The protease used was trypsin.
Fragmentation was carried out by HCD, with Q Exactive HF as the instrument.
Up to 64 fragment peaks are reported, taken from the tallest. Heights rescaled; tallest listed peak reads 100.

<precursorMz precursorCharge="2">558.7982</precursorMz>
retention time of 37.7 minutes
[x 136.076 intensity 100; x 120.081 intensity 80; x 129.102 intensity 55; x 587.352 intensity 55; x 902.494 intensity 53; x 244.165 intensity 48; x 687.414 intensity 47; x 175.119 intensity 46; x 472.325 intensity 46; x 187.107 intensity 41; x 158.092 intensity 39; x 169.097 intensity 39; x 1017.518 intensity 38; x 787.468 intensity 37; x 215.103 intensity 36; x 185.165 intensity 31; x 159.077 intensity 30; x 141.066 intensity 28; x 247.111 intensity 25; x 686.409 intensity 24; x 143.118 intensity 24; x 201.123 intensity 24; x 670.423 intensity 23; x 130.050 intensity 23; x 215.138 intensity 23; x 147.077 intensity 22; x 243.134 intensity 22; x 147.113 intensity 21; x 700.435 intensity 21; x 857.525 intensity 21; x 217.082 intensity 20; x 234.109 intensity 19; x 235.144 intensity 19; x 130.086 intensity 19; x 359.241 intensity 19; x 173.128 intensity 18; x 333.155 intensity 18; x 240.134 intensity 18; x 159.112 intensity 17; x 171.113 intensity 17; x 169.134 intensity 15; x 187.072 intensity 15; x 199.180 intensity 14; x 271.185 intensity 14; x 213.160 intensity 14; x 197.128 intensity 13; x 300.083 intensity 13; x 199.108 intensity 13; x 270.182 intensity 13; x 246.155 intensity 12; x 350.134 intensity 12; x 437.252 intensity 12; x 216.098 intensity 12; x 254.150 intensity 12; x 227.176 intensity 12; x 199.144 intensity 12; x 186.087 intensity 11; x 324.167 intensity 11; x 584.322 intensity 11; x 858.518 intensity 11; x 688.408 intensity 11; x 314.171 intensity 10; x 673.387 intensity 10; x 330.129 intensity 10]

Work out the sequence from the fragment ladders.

Precursor: m/z 558.7982; charge: 2+; neutral mass: 1115.582 Da.

Beginning at water plus a proton (19.018), read the y ions from the C-terminus:
y1 175.119: +156.101 = R
y2 246.155: +71.036 = A
y3 359.241: +113.086 = L/I
y4 472.325: +113.084 = L/I
y5 587.352: +115.027 = D
y6 700.435: +113.083 = L/I
y7 787.468: +87.033 = S
y8 902.494: +115.026 = D
y9 1017.518: +115.024 = D
Between the last y ion and the whole peptide (MH+): 99.07 = V

Starting from a proton (1.007), the b series reads from the N-terminus:
b2 215.103: +214.096 = a mass that would fit D + V
b3 330.129: +115.026 = D

VDDSLDIIAR is the matched peptide, and its calculated mass is 1115.582 Da. These steps cannot tell L from I.

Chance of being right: 0.99
Ions assigned: y1-NH3+ = 158.092 | y1+ = 175.119 | a2+ = 187.107 | b2+ = 215.103 | y2+ = 246.155 | b3+ = 330.129 | y3+ = 359.241 | y4+ = 472.325 | y5+ = 587.352 | y6+ = 700.435 | y7+ = 787.468 | y8+ = 902.494 | y9+ = 1017.518